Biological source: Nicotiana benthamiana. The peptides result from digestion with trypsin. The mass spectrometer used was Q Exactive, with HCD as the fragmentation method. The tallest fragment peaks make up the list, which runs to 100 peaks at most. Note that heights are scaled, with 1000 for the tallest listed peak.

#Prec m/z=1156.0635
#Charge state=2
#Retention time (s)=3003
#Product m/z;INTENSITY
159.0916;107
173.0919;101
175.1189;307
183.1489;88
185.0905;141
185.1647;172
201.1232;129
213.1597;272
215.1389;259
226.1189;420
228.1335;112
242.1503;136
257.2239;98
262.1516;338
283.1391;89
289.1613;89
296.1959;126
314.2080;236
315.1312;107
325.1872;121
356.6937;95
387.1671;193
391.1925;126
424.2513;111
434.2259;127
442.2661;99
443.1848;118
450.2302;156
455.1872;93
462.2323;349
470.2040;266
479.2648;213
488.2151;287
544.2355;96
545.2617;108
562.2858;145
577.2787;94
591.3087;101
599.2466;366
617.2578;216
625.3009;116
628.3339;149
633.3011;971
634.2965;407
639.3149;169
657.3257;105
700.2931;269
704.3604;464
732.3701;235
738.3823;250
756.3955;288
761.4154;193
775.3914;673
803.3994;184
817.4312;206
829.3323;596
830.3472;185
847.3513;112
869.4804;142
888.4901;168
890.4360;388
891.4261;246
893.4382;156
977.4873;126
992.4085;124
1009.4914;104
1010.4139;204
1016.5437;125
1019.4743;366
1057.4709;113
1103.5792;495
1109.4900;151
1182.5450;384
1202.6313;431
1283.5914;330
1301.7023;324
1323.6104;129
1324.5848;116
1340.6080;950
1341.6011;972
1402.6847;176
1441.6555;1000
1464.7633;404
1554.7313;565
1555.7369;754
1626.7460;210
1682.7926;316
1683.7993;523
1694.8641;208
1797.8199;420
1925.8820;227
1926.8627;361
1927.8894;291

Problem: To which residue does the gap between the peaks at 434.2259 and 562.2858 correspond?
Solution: With a residue mass of 128.0586, glutamine (Q) matches the gap of 128.0599.

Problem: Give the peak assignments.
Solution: b_3 at 387.1671, y_4 at 434.2259, b_4-18 at 470.2040, b_4 at 488.2151, y_5-17 at 545.2617, y_5 at 562.2858, b_5-18 at 599.2466, b_5 at 617.2578, b_6-18 at 700.2931, y_7 at 704.3604, b_7-18 at 829.3323, b_7 at 847.3513, y_9 at 888.4901, b_8-18 at 992.4085, b_8 at 1010.4139, y_10 at 1016.5437, y_11 at 1103.5792, b_9 at 1109.4900, y_12 at 1202.6313, y_13 at 1301.7023, y_14 at 1464.7633, y_16 at 1694.8641

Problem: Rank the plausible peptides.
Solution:
* [Gln->pyro-Glu]-QFQTETEYVVSQAIAAQEASK: near certain